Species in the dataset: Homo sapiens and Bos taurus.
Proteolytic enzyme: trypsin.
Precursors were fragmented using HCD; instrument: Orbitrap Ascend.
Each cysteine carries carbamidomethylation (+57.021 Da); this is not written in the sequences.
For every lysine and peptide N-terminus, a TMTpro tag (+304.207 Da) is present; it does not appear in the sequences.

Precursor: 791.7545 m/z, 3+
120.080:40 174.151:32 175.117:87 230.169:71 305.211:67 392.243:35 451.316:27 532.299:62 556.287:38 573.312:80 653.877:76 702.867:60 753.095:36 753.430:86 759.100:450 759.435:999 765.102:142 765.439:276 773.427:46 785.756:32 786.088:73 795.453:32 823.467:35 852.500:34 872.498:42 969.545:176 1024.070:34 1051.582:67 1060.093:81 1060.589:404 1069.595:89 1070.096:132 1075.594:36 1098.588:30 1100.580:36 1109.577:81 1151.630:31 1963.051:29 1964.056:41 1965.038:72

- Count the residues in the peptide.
  Its length is 16 residues.

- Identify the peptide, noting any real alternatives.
  1) SAS[Phospho]VNKEPVSLPGIMR (fairly high)

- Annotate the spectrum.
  [(759.435, "parent-H3PO4 3+ 13C"), (759.100, "parent-H3PO4 3+"), (969.545, "y9"), (175.117, "y1"), (573.312, "y5"), (653.877, "b7-H3PO4 2+"), (786.088, "parent-NH3 3+"), (305.211, "intact tag"), (532.299, "b3-H3PO4"), (702.867, "b7 2+"), (773.427, "y7"), (872.498, "y8"), (556.287, "y5-NH3"), (392.243, "b1"), (785.756, "parent-H2O 3+"), (795.453, "b10-H3PO4 2+"), (1098.588, "y10")]

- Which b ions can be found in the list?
  b1 and b7.